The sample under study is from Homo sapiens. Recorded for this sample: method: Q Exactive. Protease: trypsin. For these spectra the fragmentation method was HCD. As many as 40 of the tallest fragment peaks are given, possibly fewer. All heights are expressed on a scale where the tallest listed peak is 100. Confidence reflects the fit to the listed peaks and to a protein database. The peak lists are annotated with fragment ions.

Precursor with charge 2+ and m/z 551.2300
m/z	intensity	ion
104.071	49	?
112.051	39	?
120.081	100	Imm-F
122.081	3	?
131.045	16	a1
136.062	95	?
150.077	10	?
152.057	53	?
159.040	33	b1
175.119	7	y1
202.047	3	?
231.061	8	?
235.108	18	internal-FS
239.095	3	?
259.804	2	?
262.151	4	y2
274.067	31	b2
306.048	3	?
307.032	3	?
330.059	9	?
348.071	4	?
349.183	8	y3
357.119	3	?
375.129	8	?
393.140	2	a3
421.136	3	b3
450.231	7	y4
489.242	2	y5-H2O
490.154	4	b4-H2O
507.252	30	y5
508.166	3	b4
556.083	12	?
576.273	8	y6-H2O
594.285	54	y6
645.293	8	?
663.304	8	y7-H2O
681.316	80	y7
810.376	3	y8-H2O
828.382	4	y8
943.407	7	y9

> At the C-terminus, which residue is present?
Arginine, R.

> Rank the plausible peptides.
[Carbamyl]-DDFSSGTSSR
Confidence: 90%
Lower-ranked matches: nothing close

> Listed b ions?
b1, b2, b3 and b4.